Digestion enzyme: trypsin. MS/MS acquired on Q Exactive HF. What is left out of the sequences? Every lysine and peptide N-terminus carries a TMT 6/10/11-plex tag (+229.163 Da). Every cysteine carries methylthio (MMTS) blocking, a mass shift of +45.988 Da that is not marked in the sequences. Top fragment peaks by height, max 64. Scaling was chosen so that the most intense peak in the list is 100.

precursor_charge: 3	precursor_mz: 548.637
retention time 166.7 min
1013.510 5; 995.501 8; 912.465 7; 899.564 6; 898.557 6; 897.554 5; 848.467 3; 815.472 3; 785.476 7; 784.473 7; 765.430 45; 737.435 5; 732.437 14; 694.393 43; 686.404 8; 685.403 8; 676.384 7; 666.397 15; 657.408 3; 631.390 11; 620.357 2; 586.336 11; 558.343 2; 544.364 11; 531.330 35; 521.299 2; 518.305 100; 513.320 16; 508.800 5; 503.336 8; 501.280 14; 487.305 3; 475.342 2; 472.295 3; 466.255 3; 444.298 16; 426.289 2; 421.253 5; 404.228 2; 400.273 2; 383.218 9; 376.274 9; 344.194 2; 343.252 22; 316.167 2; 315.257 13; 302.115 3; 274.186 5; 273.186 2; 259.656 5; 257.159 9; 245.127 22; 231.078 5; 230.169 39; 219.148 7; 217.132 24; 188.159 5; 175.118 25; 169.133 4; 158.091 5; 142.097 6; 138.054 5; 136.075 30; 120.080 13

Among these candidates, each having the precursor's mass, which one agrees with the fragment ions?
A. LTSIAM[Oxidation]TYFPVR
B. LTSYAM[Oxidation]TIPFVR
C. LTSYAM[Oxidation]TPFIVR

The answer is LTSYAM[Oxidation]TIPFVR, option B.

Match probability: 0.99
Ion assignments: imm. F = 120.080; imm. Y = 136.075; y1-NH3 = 158.091; y1 = 175.118; int. PF-CO = 217.132; tag ion = 230.169; int. PF = 245.127; y2-NH3 = 257.159; y4²⁺ = 259.656; y2 = 274.186; a1 = 315.257; b1 = 343.252; int. PFV = 344.194; y3-NH3 = 404.228; y3 = 421.253; b2-H2O = 426.289; b2 = 444.298; y4-NH3 = 501.280; a3 = 503.336; b3-H2O = 513.320; y4 = 518.305; b3 = 531.330; y5 = 631.390; a4 = 666.397; b4-H2O = 676.384; b4 = 694.393; y6 = 732.437; a5 = 737.435; b5 = 765.430; y7-CH4SO = 815.472; b6-CH4SO = 848.467; b6 = 912.465; b7-H2O = 995.501; b7 = 1013.510